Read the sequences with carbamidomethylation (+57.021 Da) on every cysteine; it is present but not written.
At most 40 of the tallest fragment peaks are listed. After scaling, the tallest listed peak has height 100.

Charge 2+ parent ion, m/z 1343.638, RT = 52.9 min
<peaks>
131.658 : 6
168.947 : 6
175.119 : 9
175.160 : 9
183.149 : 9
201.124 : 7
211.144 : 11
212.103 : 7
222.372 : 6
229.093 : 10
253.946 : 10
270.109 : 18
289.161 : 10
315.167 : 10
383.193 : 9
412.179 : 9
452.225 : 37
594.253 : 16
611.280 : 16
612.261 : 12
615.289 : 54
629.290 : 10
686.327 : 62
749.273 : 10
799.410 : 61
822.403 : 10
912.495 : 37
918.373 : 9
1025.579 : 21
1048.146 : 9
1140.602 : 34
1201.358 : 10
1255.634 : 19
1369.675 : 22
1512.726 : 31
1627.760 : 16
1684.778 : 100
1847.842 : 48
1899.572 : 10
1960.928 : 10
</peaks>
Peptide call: EASINNPLYGDE(me)NDDIILAYYNR, probable, 90%
PTMs: methylation on E12 | Intensity explained: 86% | Bond coverage: 17 of 22 | Measured neutral mass: 2685.261 Da | Order not fixed by the main ion series: E1-N6
Peak identities:
<peaks>
131.658 : 6 [?]
168.947 : 6 [?]
175.119 : 9 [y1]
175.160 : 9 [?]
183.149 : 9 [internal PL-CO]
201.124 : 7 [internal SI]
211.144 : 11 [internal PL]
212.103 : 7 [internal NP]
222.372 : 6 [?]
229.093 : 10 [internal NN]
253.946 : 10 [?]
270.109 : 18 [b3-H2O]
289.161 : 10 [y2]
315.167 : 10 [internal SIN]
383.193 : 9 [b4-H2O]
412.179 : 9 [?]
452.225 : 37 [y3]
594.253 : 16 [?]
611.280 : 16 [b6-H2O]
612.261 : 12 [b6-NH3]
615.289 : 54 [y4]
629.290 : 10 [b6]
686.327 : 62 [y5]
749.273 : 10 [?]
799.410 : 61 [y6]
822.403 : 10 [b8-NH3]
912.495 : 37 [y7]
918.373 : 9 [?]
1025.579 : 21 [y8]
1048.146 : 9 [?]
1140.602 : 34 [y9]
1201.358 : 10 [?]
1255.634 : 19 [y10]
1369.675 : 22 [y11]
1512.726 : 31 [y12]
1627.760 : 16 [y13]
1684.778 : 100 [y14]
1847.842 : 48 [y15]
1899.572 : 10 [?]
1960.928 : 10 [y16]
</peaks>

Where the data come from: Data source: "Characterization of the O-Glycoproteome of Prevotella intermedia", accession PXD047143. This sample is of Prevotella intermedia ATCC 25611 = DSM 20706 origin. Sample details: strain: ATCC 25611. Peptides were produced with trypsin as the protease. The instrument was Orbitrap Fusion Lumos.